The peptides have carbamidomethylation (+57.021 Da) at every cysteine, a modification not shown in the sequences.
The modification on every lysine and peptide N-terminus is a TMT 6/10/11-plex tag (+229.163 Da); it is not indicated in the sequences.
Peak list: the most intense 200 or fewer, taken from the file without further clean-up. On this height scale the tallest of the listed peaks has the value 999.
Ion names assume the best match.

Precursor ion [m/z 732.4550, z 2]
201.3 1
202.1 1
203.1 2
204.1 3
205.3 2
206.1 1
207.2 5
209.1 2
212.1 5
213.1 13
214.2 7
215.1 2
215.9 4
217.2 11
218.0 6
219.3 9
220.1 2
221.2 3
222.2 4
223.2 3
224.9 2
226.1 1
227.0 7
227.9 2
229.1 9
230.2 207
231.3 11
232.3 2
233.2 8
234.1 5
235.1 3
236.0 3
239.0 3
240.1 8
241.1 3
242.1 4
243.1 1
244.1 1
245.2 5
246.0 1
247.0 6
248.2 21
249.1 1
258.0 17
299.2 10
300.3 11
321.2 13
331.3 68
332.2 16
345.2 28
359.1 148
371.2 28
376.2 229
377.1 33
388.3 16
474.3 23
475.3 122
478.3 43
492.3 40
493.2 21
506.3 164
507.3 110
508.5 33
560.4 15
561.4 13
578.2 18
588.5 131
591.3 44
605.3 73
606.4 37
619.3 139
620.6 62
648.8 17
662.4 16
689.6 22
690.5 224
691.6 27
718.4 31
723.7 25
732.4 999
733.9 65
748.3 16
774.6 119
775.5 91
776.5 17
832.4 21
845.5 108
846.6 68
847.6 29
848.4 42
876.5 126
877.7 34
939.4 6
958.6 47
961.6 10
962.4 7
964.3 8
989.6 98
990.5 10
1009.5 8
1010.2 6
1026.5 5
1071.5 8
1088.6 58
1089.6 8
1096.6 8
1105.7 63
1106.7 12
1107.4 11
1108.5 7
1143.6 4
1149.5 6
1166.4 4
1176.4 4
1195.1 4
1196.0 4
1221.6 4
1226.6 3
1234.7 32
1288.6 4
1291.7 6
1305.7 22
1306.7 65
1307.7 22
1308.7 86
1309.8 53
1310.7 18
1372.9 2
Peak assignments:
m/z 376.2: y1 +K
m/z 475.3: y2 +V
m/z 588.5: y3 +L
m/z 774.6: y4 +W
m/z 845.5: y5 +A
m/z 958.6: y6 +I
m/z 1105.7: y7 +F
m/z 359.1: b1 +E
m/z 506.3: b2 +F
m/z 619.3: b3 +I
m/z 690.5: b4 +A
m/z 876.5: b5 +W
m/z 989.6: b6 +L
m/z 1088.6: b7 +V
m/z 331.3: a1
m/z 478.3: a2
m/z 591.3: a3
m/z 662.4: a4
m/z 848.4: a5
m/z 961.6: a6
m/z 723.7: precursor-H2O(2+)
m/z 377.1: y1 iso1
m/z 691.6: b4 iso1
m/z 846.6: y5 iso1
m/z 877.7: b5 iso1
m/z 990.5: b6 iso1
m/z 1089.6: b7 iso1
m/z 1106.7: y7 iso1
What it could be:
  EFIAWLVK (confidence 99%)
Theoretical neutral mass: 1462.8954 Da
Precursor mass error: +0.1 ppm
Residues the ladder does not order: none

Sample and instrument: Biological source: Mus musculus. The proteins had been digested by trypsin. Source instrument: Orbitrap Eclipse. Fragment tolerance: 0.5 m/z.